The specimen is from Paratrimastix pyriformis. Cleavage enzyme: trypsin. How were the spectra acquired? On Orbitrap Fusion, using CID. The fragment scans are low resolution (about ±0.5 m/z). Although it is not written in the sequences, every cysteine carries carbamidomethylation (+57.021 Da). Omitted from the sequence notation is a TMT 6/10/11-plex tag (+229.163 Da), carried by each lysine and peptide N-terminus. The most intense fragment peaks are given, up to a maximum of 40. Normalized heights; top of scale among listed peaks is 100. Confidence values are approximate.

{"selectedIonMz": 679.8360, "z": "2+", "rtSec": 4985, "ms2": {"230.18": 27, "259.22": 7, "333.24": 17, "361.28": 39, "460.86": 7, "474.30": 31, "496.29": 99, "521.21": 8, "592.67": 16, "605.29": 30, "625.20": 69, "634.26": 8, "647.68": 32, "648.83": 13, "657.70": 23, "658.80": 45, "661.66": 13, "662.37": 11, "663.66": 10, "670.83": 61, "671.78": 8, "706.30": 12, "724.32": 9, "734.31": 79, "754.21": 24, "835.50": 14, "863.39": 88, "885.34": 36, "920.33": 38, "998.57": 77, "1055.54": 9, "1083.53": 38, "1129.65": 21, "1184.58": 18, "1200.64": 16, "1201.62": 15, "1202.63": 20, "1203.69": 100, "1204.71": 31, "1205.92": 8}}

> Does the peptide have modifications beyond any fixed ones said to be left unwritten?
No reportable modification.

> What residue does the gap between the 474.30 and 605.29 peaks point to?
Gap: 130.99 | Match: methionine (M) | Residue mass: 131.04

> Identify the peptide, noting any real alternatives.
MLMEEGYTR, probability 99%

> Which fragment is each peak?
- y4, 496.29
- y5, 625.20
- y6, 754.21
- y7, 885.34
- y8, 998.57
- b1, 361.28
- b2, 474.30
- b3, 605.29
- b4, 734.31
- b5, 863.39
- b6, 920.33
- b6++, 460.86
- b7, 1083.53
- b8, 1184.58
- y2-NH3, 259.22
- a1, 333.24
- a4, 706.30
- a7, 1055.54
- p-H2O++, 670.83

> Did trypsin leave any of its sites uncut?
No, none.

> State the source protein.
Outer arm dynein light chain 1 (PAPYR_8653, A0ABQ8UEB2), residues 270 to 278.